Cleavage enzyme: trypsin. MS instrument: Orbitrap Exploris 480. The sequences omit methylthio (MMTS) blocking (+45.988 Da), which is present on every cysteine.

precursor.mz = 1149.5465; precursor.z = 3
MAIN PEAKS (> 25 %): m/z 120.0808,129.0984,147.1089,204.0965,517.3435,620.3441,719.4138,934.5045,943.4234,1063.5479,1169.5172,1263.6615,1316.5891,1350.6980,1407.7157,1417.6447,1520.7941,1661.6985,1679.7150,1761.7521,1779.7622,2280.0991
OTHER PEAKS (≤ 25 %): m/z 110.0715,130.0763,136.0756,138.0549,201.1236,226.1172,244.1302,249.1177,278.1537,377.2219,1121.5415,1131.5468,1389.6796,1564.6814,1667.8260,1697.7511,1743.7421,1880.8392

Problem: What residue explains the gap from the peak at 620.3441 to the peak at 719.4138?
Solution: The difference is 99.0697, which corresponds to valine (V), residue mass 99.0684.

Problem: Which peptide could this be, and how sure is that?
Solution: VTDQNDNRPEFTM[+15.9949]NTFLGSISEGSAVGSVVMK, near certain

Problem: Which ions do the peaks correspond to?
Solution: 1407.7157: y15; 620.3441: y6; 934.5045: y10; 943.4234: b8; 1761.7521: b15-H2O; 1316.5891: b11; 1779.7622: b15; 1169.5172: b10; 1063.5479: y11; 1263.6615: y13; 1350.6980: y14; 120.0808: imm. F; 1520.7941: y16; 719.4138: y7; 1661.6985: b14-NH3; 1417.6447: b12; 1564.6814: b13; 278.1537: y2; 226.1172: int. VGS-H2O; 377.2219: y3; 201.1236: b2; 244.1302: int. VGS

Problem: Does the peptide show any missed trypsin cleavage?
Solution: None were missed.

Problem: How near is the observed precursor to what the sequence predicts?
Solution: The deviation from the calculated m/z of 1149.5449 is +1.4 ppm.

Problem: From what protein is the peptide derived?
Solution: Cadherin-1 (AOXY_G18235, A0AAD8D3U3, Acipenser oxyrinchus), residues 262 to 293.